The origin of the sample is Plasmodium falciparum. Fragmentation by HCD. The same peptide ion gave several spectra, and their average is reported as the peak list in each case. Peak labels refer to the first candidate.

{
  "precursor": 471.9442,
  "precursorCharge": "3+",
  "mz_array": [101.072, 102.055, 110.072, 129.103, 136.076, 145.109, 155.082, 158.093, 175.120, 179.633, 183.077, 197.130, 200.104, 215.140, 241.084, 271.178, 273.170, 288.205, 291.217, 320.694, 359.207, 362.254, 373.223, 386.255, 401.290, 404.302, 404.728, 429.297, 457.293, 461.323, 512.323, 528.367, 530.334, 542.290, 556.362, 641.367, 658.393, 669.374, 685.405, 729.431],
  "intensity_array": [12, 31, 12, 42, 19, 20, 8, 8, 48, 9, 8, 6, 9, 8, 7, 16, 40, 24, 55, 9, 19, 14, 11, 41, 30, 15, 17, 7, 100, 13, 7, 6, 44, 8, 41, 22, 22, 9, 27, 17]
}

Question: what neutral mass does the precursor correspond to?
M = (m/z − 1.00728) × 3 = 1412.811 Da.

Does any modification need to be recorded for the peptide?
Yes. On the peptide: an iTRAQ 4-plex tag on the N-terminus.

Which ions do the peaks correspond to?
175.120 is y1 +R, 288.205 is y2 +L, 401.290 is y3 +I, 530.334 is y4 +E, 658.393 is y5 +Q, 729.431 is y6 +A, 273.170 is b1 +(itraq4)-Q, 386.255 is b2 +I, 457.293 is b3 +A, 556.362 is b4 +V, 685.405 is b5 +E, 158.093 is y1-NH3, 271.178 is y2-NH3, 512.323 is y4-H2O, 641.367 is y5-NH3, 320.694 is y5-H2O++, 429.297 is a3, 528.367 is a4, 200.104 is internal AQ, 101.072 is imm(Q), 102.055 is imm(E), 145.109 is cleaved tag

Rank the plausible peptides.
(itraq4)-QIAVEAQEILR
Probability: 0.99

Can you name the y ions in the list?
y1, y2, y3, y4, y5 and y6.